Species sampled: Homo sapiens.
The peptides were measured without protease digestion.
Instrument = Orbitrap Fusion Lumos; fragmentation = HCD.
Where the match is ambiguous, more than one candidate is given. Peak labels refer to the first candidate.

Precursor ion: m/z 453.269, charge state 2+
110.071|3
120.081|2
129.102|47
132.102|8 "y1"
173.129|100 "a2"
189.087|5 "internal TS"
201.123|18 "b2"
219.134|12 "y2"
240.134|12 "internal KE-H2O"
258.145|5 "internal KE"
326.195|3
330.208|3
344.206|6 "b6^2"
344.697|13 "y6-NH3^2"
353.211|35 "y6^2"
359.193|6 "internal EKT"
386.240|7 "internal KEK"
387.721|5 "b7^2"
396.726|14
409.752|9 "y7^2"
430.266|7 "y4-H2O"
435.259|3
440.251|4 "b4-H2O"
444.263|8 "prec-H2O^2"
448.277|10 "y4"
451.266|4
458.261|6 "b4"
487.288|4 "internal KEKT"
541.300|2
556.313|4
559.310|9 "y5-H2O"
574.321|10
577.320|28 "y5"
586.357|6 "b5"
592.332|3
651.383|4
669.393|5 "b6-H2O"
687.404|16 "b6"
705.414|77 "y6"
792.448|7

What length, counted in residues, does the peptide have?
Number of residues: 8.

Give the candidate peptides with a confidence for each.
SLKEKTSL
Match confidence: very high, 99%